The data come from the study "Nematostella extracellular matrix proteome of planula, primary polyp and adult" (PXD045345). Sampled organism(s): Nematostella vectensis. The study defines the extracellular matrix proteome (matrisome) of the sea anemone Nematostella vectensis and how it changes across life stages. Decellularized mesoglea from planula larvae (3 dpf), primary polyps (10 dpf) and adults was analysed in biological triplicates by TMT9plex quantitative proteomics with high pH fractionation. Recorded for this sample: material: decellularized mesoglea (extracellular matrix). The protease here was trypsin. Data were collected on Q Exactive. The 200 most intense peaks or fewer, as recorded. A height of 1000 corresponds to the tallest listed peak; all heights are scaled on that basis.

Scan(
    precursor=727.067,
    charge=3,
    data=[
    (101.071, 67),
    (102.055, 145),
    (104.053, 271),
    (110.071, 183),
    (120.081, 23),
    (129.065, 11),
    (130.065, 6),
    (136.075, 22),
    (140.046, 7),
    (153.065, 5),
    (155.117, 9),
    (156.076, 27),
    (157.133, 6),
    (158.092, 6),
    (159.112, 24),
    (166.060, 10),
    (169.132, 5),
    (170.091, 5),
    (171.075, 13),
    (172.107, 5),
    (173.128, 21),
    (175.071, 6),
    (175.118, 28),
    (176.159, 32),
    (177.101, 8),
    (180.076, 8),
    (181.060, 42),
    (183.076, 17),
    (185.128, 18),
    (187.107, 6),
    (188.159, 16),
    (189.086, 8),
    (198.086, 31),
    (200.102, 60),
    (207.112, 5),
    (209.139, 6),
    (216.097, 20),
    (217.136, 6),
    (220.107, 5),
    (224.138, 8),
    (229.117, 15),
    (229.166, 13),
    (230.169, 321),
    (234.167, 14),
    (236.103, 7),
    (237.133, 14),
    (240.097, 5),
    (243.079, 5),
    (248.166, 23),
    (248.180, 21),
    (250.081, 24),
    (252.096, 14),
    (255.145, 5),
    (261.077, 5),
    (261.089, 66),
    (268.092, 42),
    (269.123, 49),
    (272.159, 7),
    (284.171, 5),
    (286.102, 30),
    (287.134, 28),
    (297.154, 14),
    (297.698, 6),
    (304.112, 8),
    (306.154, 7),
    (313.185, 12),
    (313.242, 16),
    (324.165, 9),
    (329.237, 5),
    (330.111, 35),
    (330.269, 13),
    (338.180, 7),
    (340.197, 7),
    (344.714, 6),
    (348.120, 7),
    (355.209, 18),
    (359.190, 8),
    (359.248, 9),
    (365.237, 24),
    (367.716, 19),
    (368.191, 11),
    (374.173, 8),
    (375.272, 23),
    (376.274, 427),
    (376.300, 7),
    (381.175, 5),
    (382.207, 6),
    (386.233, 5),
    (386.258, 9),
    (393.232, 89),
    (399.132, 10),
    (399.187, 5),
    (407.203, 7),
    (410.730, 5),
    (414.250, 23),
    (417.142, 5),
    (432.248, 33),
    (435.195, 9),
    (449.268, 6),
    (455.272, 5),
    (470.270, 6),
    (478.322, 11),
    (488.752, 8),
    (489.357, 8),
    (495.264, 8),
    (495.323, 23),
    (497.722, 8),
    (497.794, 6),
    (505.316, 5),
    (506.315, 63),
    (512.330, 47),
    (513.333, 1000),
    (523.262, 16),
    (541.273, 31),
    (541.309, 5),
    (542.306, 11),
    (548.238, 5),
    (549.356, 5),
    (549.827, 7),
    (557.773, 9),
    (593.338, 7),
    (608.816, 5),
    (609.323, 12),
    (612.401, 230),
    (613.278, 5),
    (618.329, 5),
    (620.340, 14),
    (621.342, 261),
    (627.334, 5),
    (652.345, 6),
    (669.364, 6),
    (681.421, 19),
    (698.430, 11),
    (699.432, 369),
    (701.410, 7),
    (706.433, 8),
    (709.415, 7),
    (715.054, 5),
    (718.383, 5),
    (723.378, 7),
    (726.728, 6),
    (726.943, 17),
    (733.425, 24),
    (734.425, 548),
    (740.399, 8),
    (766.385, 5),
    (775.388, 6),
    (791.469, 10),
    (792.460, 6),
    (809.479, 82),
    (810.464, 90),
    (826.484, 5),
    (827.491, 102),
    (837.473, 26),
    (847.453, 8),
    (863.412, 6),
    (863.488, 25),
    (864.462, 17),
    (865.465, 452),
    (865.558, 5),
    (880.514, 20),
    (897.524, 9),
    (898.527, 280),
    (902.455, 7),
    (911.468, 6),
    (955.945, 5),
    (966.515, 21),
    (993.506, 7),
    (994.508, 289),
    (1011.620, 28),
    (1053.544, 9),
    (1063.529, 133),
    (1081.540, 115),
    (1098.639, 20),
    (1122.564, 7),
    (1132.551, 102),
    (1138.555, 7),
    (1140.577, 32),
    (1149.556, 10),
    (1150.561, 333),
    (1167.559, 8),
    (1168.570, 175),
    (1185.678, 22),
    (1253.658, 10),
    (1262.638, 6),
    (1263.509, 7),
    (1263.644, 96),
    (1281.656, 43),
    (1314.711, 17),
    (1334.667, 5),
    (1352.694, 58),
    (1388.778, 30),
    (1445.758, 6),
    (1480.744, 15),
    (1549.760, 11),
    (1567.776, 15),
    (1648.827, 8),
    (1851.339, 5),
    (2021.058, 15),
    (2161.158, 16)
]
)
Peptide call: (+229.16)-YIDLMESSIAQSVHK(+229.16) [0.99]
Molecular formula: C91[13C]8H161N21[15N]2O29S | Calculated monoisotopic mass: 2178.1760 Da | Protein: Calcium-dependent secretion activator (NEMVEDRAFT_v1g162421, A7RT87) | Taxon: Nematostella vectensis | Order taken from the database: none
Peak labels: 513.33: y2, 734.43: b4, 865.47: b5, 376.27: y1, 699.43: y4, 1150.56: b8-H2O, 230.17: intact tag, 994.51: b6, 898.53: y6, 104.05: immonium M, 621.34: b3, 612.40: y3, 110.07: immonium H, 1168.57: b8, 102.06: immonium E, 1063.53: b7-H2O, 1081.54: b7, 827.49: y5, 1263.64: b9-H2O, 810.46: y5-NH3, 393.23: b1, 809.48: y5-H2O, 101.07: immonium Q, 261.09: internal-ME, 506.32: b2, 200.10: internal-AQ, 1352.69: b10, 269.12: internal-AQS-H2O, 1281.66: b9, 330.11: internal-MES-H2O, 1140.58: a8, 198.09: internal-QS-H2O, 286.10: internal-ESS-H2O, 1011.62: y7, 287.13: internal-AQS, 837.47: a5, 159.11: internal-SV-CO, 365.24: a1, 495.32: y2-H2O, 414.25: y5 2+, 136.08: immonium Y, 1185.68: y9, 966.52: a6, 1098.64: y8, 216.10: internal-QS, 880.51: y6-H2O, 681.42: y4-H2O, 185.13: internal-IA, 1314.71: y10, 229.12: internal-ID, 1567.78: b12, 1480.74: b11, 237.13: internal-VH, 313.19: internal-IAQ, 478.32: a2, 1549.76: b12-H2O, 1253.66: a9, 1053.54: a7, 324.17: internal-SVH, 359.25: y1-NH3, 304.11: internal-ESS, 1648.83: b13-H2O, 706.43: a4, 847.45: b5-H2O, 359.19: internal-SSIA, 374.17: internal-LME, 549.83: y8 2+, 272.16: internal-SIA, 723.38: y11 2+, 348.12: internal-MES, 593.34: y9 2+, 306.15: internal-SVH-H2O, 902.46: b14 2+, 497.79: y7-NH3 2+, 209.14: internal-VH-CO, 175.07: internal-SS, 187.11: internal-SV, 157.13: internal-IA-CO, 1445.76: y11, 172.11: internal-AQ-CO, 541.31: y8-NH3 2+, 243.08: internal-ME-H2O